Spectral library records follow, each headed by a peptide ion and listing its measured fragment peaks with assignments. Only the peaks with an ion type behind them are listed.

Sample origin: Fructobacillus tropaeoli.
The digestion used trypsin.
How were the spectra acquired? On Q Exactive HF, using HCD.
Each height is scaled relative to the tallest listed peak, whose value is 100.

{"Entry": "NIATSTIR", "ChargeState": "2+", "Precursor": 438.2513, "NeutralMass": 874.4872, "peak_mz": [74.061, 86.097, 87.056, 112.087, 145.097, 158.092, 173.092, 175.119, 187.144, 200.139, 211.107, 215.139, 228.134, 271.176, 299.171, 389.248, 476.285, 577.331, 630.361, 648.367], "relInt": [26, 86, 6, 2, 4, 3, 4, 24, 2, 100, 3, 4, 16, 3, 3, 3, 7, 16, 4, 54], "ion": ["Imm-T", "Imm-L/I", "a1", "Imm-R-NH3", "internal AT-CO", "y1-NH3", "internal AT", "y1", "internal TI-CO", "a2", "b2-NH3", "internal TI", "b2", "a3", "b3", "y3", "y4", "y5", "y6-H2O", "y6"]}
Confidence: 99%

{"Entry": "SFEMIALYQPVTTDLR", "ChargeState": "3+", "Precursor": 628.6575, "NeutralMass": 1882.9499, "peak_mz": [60.045, 70.066, 72.081, 74.061, 84.045, 86.097, 101.071, 102.055, 104.053, 120.081, 136.076, 157.133, 158.093, 169.133, 175.119, 185.128, 197.128, 207.112, 217.136, 229.119, 235.108, 245.132, 249.159, 261.090, 271.175, 277.118, 277.154, 288.203, 292.128, 316.171, 318.129, 364.151, 495.191, 590.268, 605.328, 679.307, 801.444], "relInt": [3, 44, 22, 5, 29, 77, 34, 3, 5, 16, 100, 5, 3, 19, 10, 9, 11, 54, 5, 4, 25, 4, 3, 9, 4, 4, 4, 54, 16, 6, 3, 18, 7, 4, 17, 8, 21], "ion": ["a1", "Imm-P", "Imm-V", "Imm-T", "Imm-E-H2O", "Imm-L/I", "Imm-Q", "Imm-E", "Imm-M", "Imm-F", "Imm-Y", "internal IA-CO", "y1-NH3", "internal PV-CO", "y1", "internal IA", "internal PV", "a2", "internal MI-CO", "internal DL", "b2", "internal MI", "internal LY-CO", "internal EM", "y2-NH3", "internal FE", "internal LY", "y2", "internal YQ", "internal MIA", "internal TTD", "b3", "b4", "b5-H2O", "y5", "b6", "y7"]}
Confidence: 99%